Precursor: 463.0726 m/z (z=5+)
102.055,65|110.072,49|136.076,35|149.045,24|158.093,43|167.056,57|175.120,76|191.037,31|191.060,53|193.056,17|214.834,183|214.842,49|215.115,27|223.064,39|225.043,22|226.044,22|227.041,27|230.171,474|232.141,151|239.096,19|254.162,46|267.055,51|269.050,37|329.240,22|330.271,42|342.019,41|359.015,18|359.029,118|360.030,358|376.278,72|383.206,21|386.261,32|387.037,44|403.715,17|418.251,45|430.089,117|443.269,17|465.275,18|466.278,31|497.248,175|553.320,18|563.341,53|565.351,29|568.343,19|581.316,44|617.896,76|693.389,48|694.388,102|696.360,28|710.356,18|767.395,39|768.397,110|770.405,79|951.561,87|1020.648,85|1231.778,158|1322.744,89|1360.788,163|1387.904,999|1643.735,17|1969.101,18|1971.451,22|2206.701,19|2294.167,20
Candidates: {"RPENPK[+229.1629]PQDGK[+229.1629]ETK[+229.1629]": 0.90}
Molecular formula: C92[13C]12H174N25[15N]3O30 | Matched intensity: 24% | Cleavages seen: 7 of 13 | Protein: Y-box-binding protein 1 (YBX1, P67809) | Residues: 291-304 | Species: Homo sapiens | Precursor neutral mass: 2310.327 Da | Order not fixed by the main ion series: R1-P2, P5-K6, P7-Q8, G10-T13
Annotation: 102.055 -> imm E, 230.171 -> tag ion, 254.162 -> b2, 376.278 -> y1, 383.206 -> b3, 497.248 -> b4, 568.343 -> y6++, 951.561 -> b6, 1020.648 -> y5, 1360.788 -> y8

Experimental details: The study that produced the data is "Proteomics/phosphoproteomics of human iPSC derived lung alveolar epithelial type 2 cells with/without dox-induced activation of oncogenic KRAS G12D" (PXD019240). The biological material was derived from Homo sapiens. The sample: strain: iPSC line with NKX2-1 GFP and SFTPC tdTomato reporters; material: iPSC-derived alveolar epithelial type 2 cells; genotype: doxycycline-inducible KRAS G12D in AAVS1; extract: whole proteome; tmt mix: doxycycline vs vehicle. Digestion protease: trypsin. Mass spectrometer: Q Exactive HF-X. These are deconvoluted peaks, so an ion of higher charge, the precursor included, can appear at its 1+ m/z.